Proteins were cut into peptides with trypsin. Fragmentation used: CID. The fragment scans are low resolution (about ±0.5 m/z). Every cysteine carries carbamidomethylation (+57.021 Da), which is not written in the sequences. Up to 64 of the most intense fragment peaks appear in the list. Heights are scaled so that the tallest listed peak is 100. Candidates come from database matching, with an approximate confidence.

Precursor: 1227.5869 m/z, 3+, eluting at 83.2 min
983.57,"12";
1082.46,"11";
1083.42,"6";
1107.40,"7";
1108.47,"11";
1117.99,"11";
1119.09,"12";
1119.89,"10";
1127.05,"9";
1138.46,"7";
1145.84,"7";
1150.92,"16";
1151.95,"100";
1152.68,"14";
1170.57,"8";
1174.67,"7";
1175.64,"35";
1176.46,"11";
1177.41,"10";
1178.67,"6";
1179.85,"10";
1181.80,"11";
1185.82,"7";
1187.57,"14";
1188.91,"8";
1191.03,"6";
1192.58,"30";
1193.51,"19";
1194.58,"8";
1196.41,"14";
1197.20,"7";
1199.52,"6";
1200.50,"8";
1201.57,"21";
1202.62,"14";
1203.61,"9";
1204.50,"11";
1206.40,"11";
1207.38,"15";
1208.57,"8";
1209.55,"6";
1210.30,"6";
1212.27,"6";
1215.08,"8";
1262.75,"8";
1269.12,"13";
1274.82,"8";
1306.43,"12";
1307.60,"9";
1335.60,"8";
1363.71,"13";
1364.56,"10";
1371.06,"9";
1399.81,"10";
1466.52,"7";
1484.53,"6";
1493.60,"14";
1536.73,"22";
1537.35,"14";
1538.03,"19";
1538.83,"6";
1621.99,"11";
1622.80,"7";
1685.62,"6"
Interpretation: LDPLGISCVNFDDAPVTVSSNVGFYGLHESDLDK (confidence 90%)
Mods: only the fixed ones
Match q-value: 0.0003
Order taken from the database: L1-D2, P3-L4, G5-I6, C8-D12, P15-G23, F24-K34
Ion assignments: {"1082.46": "y20++", "1117.99": "y21++", "1175.64": "y22++", "1493.60": "y27++", "1536.73": "y28++", "1621.99": "y30++", "1151.95": "y32+++", "1179.85": "b23++", "1199.52": "b11-NH3", "1170.57": "b23-H2O++"}